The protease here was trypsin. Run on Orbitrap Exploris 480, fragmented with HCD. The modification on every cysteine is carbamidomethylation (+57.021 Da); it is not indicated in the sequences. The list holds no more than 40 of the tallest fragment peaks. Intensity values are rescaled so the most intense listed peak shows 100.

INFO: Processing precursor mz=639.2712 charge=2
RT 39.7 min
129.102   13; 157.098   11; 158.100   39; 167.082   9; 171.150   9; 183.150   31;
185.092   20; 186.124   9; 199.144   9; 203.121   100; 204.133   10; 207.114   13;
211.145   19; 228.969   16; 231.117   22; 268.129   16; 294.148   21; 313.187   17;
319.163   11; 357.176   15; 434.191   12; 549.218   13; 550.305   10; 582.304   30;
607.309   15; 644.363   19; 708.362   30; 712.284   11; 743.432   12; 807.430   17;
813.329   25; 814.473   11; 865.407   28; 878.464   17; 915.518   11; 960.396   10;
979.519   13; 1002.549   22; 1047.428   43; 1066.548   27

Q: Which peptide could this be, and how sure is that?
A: MVSFTYDDN[Deamidated]GK - secure, 99%

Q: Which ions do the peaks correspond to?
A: 129.102: y1-H2O; 186.124: y2-H2O; 203.121: a2; 204.133: y2; 231.117: b2; 319.163: y3; 434.191: y4; 549.218: y5; 712.284: y6; 813.329: y7; 960.396: y8; 1047.428: y9

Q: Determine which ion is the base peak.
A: At m/z 203.121: a2, corresponding to the first 2 residues (MV), charge 1+, minus CO.